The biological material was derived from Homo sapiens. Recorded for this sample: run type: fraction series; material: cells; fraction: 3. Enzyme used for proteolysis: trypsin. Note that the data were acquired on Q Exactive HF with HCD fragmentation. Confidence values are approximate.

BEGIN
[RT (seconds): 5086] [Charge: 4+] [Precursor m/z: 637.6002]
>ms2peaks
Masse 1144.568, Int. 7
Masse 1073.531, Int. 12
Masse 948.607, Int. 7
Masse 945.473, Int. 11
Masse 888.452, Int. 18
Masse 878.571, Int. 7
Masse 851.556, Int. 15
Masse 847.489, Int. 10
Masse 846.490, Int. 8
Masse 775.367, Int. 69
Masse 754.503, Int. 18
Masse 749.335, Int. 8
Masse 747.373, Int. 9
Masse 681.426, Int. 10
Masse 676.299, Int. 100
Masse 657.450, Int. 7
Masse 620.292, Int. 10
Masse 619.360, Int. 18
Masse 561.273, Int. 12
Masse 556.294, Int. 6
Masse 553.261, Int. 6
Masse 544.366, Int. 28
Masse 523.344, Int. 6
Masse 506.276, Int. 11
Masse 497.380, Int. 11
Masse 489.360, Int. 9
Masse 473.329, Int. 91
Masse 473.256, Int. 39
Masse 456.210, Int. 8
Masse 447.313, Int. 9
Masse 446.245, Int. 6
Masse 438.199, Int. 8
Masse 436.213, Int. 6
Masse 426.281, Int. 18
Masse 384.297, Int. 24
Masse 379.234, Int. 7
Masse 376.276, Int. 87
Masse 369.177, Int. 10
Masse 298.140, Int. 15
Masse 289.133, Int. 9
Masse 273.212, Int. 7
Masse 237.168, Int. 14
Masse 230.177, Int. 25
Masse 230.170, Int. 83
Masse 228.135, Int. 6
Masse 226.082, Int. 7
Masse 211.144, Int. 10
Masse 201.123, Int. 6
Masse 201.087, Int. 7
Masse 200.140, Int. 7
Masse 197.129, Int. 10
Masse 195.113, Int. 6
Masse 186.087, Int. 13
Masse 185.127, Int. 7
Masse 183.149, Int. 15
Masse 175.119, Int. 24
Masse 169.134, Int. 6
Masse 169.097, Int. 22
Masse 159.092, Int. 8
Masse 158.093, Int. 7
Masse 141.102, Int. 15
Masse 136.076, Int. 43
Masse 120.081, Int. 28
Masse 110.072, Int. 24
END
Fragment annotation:
m/z 141.102: int AP-CO
m/z 158.093: int GQ-CO
m/z 169.097: int AP
m/z 183.149: int PI-CO
m/z 185.127: int IA
m/z 186.087: int GQ
m/z 195.113: int PP
m/z 201.087: int AE
m/z 211.144: int PI
m/z 230.170: intact tag
m/z 237.168: y2++
m/z 298.140: int PAE
m/z 369.177: int APAE
m/z 376.276: y1
m/z 379.234: int PPIA
m/z 426.281: y6++
m/z 446.245: b2
m/z 456.210: int PAEAS
m/z 473.329: y2
m/z 544.366: y3
m/z 553.261: int PAEASP
m/z 561.273: b3
m/z 657.450: y4
m/z 676.299: b4
m/z 747.373: a5
m/z 754.503: y5
m/z 775.367: b5
m/z 851.556: y6
m/z 888.452: b6
m/z 945.473: b7
m/z 948.607: y7
m/z 1073.531: b8
m/z 1144.568: b9
What it could be:
  (tmt)-TDDDVIGQAPAEASPPPIAPK(tmt): 0.99
Mods: a TMT 6/10/11-plex tag on the N-terminus and a TMT 6/10/11-plex tag on K21; Formula: C107[13C]8H185N25[15N]2O37; Calculated monoisotopic mass: 2546.3634 Da; Error: +3.3 ppm; Bond coverage: 15 of 20; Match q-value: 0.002; Protein match: Cordon-bleu protein-like 1 (COBLL1, Q53SF7); Organism: Homo sapiens; Measured neutral mass: 2546.372 Da; Residues whose order the peaks leave open: T1-D2, P10-S14